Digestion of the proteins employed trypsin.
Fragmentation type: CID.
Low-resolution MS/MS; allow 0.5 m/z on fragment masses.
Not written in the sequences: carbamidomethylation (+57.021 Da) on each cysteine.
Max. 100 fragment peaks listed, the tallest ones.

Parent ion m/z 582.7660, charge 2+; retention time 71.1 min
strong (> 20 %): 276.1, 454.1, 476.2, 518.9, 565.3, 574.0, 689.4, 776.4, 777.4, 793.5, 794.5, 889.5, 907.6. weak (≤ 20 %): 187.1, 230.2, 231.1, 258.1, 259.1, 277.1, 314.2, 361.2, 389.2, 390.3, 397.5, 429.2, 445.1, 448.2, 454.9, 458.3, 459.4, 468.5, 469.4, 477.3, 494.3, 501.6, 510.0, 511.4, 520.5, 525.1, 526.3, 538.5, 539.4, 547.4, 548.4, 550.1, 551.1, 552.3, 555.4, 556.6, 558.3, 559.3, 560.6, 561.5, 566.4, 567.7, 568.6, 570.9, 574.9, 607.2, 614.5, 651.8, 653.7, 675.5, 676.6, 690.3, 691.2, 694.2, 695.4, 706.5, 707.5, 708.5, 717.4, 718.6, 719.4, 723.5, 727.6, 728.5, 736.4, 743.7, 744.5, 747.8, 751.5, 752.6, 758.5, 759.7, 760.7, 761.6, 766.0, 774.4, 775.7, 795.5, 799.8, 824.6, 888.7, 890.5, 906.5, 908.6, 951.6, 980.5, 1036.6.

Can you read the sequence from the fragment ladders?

From precursor m/z 582.7660 and charge 2+, the neutral mass comes to 1163.517 Da.

Stepping through the y ions from the C-terminus, beginning from water plus a proton (19.018):
y(n) 314.2: +295.2 = a stretch that the mass alone does not identify
y(n) 429.2: +115.0 = D
y(n) 558.3: +129.1 = E
y(n) 689.4: +131.1 = M
y(n) 776.4: +87.0 = S
y(n) 889.5: +113.1 = L/I
Remaining mass between the last y ion and MH+: 275.0 = a gap consistent with C(+57.02) + D, or F + K/Q, or K/Q + M(+15.99)

b series, read from the N-terminus, beginning at a proton (1.007):
b(n) 276.1: +275.1 = a gap consistent with C(+57.02) + D, or F + K/Q, or K/Q + M(+15.99)
b(n) 389.2: +113.1 = L/I
b(n) 476.2: +87.0 = S
b(n) 736.4: +260.2 = a gap consistent with E + M, or F + L/I, or L/I + M(+15.99), or P + Y
b(n) 980.5: +244.1 = a gap consistent with D + E, or F + P, or L/I + M, or M(+15.99) + P
Step from the final b ion to the whole peptide (MH+ - H2O): 166.0 = a stretch that the mass alone does not identify

Joining the ladders at b 980.5 and y 314.2: 129.2 = E

Partial sequence: <275.1>LSMEDE<166.0>. L is written for L/I.

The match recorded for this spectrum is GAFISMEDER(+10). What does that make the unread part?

GAF accounts for the 275.1 gap (calc. 275.127).
R(+10) accounts for the 166.0 gap (calc. 166.109).
Total: 1163.516 Da calculated, 1163.517 Da from the precursor.

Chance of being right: 99%
Peak annotations: 314.2 [y2] | 429.2 [y3] | 558.3 [y4] | 689.4 [y5] | 776.4 [y6] | 889.5 [y7] | 518.9 [y8^2] | 276.1 [b3] | 389.2 [b4] | 476.2 [b5] | 736.4 [b7] | 980.5 [b9] | 258.1 [b3-18] | 458.3 [b5-18] | 361.2 [a4] | 574.0 [prec-18^2] | 390.3 [b4 13C] | 477.3 [b5 13C] | 559.3 [y4 13C] | 690.3 [y5 13C] | 777.4 [y6 13C] | 890.5 [y7 13C]